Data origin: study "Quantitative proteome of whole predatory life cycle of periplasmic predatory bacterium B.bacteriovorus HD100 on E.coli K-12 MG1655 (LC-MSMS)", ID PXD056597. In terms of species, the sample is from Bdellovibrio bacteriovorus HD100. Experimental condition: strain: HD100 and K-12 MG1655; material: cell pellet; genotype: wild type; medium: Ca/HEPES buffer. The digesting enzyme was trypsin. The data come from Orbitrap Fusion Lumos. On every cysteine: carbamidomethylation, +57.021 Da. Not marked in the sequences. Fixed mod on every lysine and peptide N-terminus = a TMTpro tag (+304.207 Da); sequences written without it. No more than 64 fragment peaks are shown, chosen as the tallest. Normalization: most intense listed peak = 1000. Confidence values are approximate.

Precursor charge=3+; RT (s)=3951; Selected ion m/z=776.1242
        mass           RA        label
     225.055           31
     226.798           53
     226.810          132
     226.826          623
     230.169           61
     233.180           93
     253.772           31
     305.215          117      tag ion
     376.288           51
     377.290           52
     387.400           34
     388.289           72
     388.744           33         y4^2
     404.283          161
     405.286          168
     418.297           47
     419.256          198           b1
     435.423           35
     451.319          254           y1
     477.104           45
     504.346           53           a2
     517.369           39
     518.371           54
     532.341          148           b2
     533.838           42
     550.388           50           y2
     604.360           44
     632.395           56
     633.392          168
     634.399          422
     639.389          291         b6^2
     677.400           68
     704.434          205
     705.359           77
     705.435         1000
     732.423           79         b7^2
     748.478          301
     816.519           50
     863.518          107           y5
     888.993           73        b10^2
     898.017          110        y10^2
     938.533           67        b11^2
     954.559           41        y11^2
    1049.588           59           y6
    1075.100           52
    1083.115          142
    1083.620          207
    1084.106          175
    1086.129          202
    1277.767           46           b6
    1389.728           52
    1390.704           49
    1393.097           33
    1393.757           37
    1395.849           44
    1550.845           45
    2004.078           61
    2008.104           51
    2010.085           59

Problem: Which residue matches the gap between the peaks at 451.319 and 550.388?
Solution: The observed gap, 99.069, agrees with the residue mass of valine (V), 99.068.

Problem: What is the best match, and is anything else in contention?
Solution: NLPTKDWSPEVK
Assignment confidence: 0.99
Alternatives: n/a

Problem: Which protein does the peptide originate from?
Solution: Putative carboxypeptidase (Bd1776, Q6MM67), residues 88 to 99.

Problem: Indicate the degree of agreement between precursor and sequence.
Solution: Compared with the calculated m/z (776.1244), the error amounts to -0.3 ppm.

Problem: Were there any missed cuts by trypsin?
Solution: Number missed: 1, directly after K5.

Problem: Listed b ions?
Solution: b1, b2, b6, b7, b10 and b11.